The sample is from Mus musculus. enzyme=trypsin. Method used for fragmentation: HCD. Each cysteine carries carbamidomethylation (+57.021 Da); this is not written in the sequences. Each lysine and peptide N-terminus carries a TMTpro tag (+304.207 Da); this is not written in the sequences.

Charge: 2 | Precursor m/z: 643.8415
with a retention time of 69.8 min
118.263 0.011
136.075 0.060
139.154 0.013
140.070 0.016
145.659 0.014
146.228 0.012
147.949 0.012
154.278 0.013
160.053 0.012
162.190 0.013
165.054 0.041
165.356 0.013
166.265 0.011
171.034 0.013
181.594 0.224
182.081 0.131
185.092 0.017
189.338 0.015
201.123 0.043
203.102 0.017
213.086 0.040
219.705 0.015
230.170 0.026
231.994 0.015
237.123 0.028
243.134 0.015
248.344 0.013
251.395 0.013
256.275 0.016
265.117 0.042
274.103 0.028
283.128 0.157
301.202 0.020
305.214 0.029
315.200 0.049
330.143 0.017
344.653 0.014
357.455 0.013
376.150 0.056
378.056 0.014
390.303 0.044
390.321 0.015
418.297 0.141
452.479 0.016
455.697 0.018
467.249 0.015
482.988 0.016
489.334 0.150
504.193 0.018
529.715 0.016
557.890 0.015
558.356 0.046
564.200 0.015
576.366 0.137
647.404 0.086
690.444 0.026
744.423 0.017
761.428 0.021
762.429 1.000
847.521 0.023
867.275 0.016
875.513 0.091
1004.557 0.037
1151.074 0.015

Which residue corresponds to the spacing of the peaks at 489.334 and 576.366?
The match is serine (S): gap 87.032, residue mass 87.032.

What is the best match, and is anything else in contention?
{"LASADIETY": 0.99}

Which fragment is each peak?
{"136.08": "immonium Y", "182.08": "y1", "243.13": "int. IE", "265.12": "y2-H2O", "274.10": "int. SAD", "283.13": "y2", "305.21": "tag ion", "390.30": "a1", "418.30": "b1", "489.33": "b2", "558.36": "b3-H2O", "576.37": "b3", "647.40": "b4", "744.42": "b5-H2O", "762.43": "b5", "847.52": "a6", "875.51": "b6", "1004.56": "b7"}